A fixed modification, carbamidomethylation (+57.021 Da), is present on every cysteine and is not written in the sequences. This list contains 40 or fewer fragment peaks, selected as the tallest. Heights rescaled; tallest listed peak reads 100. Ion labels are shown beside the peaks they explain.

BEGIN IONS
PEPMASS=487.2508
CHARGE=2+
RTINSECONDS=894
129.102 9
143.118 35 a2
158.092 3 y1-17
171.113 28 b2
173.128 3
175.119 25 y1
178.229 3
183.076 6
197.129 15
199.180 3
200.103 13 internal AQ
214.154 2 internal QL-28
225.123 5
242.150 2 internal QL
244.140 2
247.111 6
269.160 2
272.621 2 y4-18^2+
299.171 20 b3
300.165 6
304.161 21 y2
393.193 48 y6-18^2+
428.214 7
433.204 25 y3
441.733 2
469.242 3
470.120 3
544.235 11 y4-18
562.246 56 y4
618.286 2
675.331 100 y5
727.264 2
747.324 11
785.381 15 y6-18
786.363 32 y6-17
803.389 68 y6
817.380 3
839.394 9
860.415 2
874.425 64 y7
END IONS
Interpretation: VAQLEEER 99%
Modifications: none
Elemental formula: C40H68N12O16
Calculated monoisotopic mass: 972.4876 Da
Matched intensity: 84%
Cleavages seen: 7 of 7
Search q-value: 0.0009
Observed mass: 972.487 Da
Residues the ladder does not order: none

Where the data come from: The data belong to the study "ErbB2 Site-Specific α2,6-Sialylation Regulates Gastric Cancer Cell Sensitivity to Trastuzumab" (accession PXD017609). Sample species: Homo sapiens. Sample details: material: ErbB2 immunoprecipitate, gel band. The protease here was trypsin. How were the spectra acquired? On Orbitrap Fusion, using HCD.